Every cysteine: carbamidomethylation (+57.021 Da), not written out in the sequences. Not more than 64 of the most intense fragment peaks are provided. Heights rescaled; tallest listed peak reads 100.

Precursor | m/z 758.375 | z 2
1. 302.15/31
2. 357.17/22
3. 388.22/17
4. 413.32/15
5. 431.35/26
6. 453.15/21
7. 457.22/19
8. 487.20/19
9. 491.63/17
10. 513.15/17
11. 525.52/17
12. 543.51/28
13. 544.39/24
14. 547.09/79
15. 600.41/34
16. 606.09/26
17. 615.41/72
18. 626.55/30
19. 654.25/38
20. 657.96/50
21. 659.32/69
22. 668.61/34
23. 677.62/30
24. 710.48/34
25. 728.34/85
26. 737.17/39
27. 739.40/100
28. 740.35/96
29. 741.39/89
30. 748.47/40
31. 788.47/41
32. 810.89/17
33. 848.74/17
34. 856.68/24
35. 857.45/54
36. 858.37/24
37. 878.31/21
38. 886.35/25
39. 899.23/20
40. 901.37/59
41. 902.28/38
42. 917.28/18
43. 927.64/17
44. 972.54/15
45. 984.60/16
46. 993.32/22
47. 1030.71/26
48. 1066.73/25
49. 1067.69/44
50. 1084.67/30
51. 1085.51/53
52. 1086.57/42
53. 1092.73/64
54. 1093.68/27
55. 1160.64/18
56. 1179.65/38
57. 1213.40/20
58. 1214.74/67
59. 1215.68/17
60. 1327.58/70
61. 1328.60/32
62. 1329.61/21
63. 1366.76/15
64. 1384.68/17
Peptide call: [+43.0058]-ALEEELEDLELGL
Chance of being right: 0.85
Modified residues: carbamylation on the N-terminus; Calculated monoisotopic mass: 1514.7352 Da; Share of listed intensity explained: 39%; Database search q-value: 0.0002; Source protein: Partner of Y14 and mago (PYM1, Q9BRP8); Order not shown by the fragments: A1-E3
Labelled peaks: 302.15 is y3 | 431.35 is y4 | 659.32 is y6 | 788.47 is y7 | 901.37 is y8 | 1030.71 is y9 | 357.17 is b3 | 615.41 is b5 | 728.34 is b6 | 857.45 is b7 | 972.54 is b8 | 1085.51 is b9 | 1214.74 is b10 | 1327.58 is b11 | 1384.68 is b12 | 413.32 is y4-18 | 1366.76 is b12-18 | 858.37 is b7 M+1 | 902.28 is y8 M+1 | 1086.57 is b9 M+1 | 1215.68 is b10 M+1 | 1328.60 is b11 M+1

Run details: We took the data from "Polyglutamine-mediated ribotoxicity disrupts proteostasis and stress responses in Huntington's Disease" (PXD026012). Organisms in this study: Homo sapiens and Mus musculus. Sample conditions: method: CID, ion trap MS/MS peak list (MaxQuant). Enzyme: trypsin. Fragment masses are of low resolution, good to about 0.5 m/z.